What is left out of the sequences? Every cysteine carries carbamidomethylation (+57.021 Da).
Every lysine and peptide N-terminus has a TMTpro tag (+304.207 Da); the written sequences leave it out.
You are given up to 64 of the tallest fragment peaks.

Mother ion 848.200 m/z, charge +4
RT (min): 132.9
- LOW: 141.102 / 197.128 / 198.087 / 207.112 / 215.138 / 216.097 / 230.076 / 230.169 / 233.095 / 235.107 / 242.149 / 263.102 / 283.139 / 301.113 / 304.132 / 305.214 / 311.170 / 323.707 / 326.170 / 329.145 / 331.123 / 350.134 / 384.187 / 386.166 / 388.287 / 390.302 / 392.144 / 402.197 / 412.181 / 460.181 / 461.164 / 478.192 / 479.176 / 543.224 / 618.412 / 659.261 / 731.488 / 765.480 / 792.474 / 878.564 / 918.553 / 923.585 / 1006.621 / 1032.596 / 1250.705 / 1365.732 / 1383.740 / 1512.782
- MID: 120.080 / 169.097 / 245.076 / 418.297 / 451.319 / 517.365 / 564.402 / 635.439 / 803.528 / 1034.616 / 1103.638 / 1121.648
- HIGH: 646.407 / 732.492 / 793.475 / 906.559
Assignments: y1 451.319, y2 564.402, y3 635.439, y4 732.492, y5 803.528, y6 918.553, y7 1032.596, b1 418.297, b2 517.365, b3 646.407, b4 793.475, b5 906.559, b6 1034.616, b7 1121.648, b9 1383.740, b10 1512.782, b7-H2O 1103.638, b8-H2O 1250.705, b9-H2O 1365.732, a1 390.302, a3 618.412, a4 765.480, a5 878.564, a6 1006.621, int AP-CO 141.102, int AP 169.097, int IT-H2O 197.128, int QS-H2O 198.087, int SF-CO 207.112, int IT 215.138, int QS 216.097, int ND 230.076, int MT 233.095, int SF 235.107, int LQ 242.149, int DE 245.076, int FD 263.102, int NDA 301.113, int TAM 304.132, int VND 329.145, int TGDG 331.123, int SFD 350.134, int DGVN 386.166, int FDE 392.144, int QSFD 478.192, int SFDE 479.176, imm. F 120.080, whole tag 305.214
Peptide matches:
1) IVEFLQSFDEITAMTGDGVNDAPALK - 99%
Modifications: only the fixed ones
Matched intensity: 94%
Bonds covered: 16 of 25
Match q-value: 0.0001
Source protein: Sarcoplasmic/endoplasmic reticulum calcium ATPase 2 (Atp2a2, O55143)
Location: 686-711
Taxon: Mus musculus

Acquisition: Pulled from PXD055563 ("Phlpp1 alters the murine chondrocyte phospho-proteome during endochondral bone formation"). This one is from Mus musculus. Sample conditions: material: chondrocytes; extract: total protein (unenriched); fraction: 11. Enzyme: trypsin. The instrument was Orbitrap Fusion Lumos.